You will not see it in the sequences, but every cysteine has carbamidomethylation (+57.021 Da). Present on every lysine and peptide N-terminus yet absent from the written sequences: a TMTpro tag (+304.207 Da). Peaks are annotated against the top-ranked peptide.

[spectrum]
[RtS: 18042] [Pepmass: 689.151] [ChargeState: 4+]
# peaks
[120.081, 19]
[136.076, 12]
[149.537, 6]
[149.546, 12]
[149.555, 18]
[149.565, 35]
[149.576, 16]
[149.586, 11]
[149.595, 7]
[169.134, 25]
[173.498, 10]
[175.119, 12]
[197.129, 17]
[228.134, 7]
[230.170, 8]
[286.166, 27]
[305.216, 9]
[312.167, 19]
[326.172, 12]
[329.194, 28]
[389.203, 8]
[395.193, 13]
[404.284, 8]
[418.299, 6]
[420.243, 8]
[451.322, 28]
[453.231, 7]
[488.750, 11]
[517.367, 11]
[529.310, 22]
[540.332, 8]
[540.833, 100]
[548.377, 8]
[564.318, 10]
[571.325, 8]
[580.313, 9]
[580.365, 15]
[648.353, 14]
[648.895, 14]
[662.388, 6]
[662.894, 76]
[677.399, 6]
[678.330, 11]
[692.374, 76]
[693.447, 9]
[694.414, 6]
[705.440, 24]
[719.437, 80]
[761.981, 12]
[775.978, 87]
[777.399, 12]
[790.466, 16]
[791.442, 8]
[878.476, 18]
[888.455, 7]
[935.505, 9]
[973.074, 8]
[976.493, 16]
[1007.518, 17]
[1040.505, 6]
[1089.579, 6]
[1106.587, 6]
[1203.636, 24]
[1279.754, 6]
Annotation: 120.081 = imm F, 136.076 = imm Y, 169.134 = internal PV-CO, 175.119 = y1, 197.129 = internal PV, 305.216 = cleaved tag, 312.167 = y3-NH3, 326.172 = internal PVE, 329.194 = y3, 420.243 = b1, 529.310 = y5, 540.833 = b4²⁺, 648.353 = b3, 662.894 = b6²⁺, 692.374 = y6, 719.437 = b7²⁺, 775.978 = b8²⁺, 791.442 = y7, 878.476 = y8, 973.074 = b12-H2O²⁺, 1007.518 = y9, 1106.587 = y10, 1203.636 = y11
What it could be:
* DLDKPFLLPVESVYSIPGR (0.99)
Mods: only the fixed ones | Elemental formula: C116[13C]14H207N25[15N]4O35 | Backbone bonds with an ion: 14 of 18 | Protein match: Elongation factor Tu, mitochondrial (Tufm, Q8BFR5) | Protein's organism: Mus musculus | Order taken from the database: L2-D3, P5-F6, S15-I16, P17-G18
Further peaks fit a co-eluting peptide: EDEVQAIATLIEK/3 at m/z 689.73, with 451.322 = y1, 580.365 = y2, 678.330 = b3, 693.447 = y3, 777.399 = b4, 976.493 = b6, 1089.579 = b7

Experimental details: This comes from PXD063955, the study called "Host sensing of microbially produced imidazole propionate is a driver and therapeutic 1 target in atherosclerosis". Derived from Mus musculus. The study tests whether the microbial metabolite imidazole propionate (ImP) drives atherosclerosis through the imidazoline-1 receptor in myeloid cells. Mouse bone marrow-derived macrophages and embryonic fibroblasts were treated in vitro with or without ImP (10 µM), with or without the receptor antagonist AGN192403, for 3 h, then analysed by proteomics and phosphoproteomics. Protein digestion was performed with trypsin. MS/MS on Orbitrap Fusion, fragmentation by HCD.